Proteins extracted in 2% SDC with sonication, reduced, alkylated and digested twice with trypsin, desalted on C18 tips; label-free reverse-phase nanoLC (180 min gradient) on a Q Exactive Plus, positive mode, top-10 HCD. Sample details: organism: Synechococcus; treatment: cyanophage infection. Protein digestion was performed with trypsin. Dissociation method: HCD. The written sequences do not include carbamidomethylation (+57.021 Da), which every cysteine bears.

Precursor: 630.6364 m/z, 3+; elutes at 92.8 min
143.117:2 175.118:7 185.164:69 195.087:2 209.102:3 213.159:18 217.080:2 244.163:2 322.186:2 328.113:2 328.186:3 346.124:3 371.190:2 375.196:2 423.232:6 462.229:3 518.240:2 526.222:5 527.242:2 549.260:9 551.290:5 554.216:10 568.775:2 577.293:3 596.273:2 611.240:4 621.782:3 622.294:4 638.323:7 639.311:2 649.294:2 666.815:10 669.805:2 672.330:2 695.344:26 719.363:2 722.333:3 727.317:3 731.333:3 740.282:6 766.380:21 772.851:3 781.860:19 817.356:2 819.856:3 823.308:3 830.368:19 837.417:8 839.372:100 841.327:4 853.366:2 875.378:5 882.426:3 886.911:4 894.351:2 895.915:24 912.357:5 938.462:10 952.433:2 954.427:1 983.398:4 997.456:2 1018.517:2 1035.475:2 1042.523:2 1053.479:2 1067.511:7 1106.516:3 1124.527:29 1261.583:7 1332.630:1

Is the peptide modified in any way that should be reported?
The answer is no.

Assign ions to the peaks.
- y_1 +R, 175.118
- y_2 +F, 322.186
- y_3 +T, 423.232
- y_4 +Q, 551.290
- y_5 +S, 638.323
- y_6 +G, 695.344
- y_8 +AA, 837.417
- y_9 +T, 938.462
- y_10 +E, 1067.511
- y_12 +HG, 1261.583
- y_13 +A, 1332.630
- y_13++, 666.815
- y_14++ +E, 731.333
- y_15++ +T, 781.860
- y_16++ +D, 839.372
- y_17++ +I, 895.915
- b_2 +VI, 213.159
- b_3 +D, 328.186
- b_9, 952.433
- b_10 +T, 1053.479
- b_10++, 527.242
- b_11 +A, 1124.527
- y_12-H2O++, 622.294
- y_14-H2O++, 722.333
- y_15-H2O++, 772.851
- y_16-H2O++, 830.368
- y_17-H2O++, 886.911
- b_10-H2O, 1035.475
- b_10-H2O++, 518.240
- b_11-H2O, 1106.516
- a_2, 185.164
- internal-HG, 195.087
- internal-AH, 209.102
- internal-DT, 217.080
- internal-DTE-H2O, 328.113
- internal-DTE, 346.124

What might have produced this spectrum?
VIDTEAHGETAAGSQTFR (0.99)

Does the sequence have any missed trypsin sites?
None present.

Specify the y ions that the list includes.
y1, y2, y3, y4, y5, y6, y8, y9, y10, y12, y13, y14, y15, y16 and y17.

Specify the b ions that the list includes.
b2, b3, b9, b10 and b11.

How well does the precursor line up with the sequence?
The calculated m/z is 630.6378, so the error is -2.2 ppm.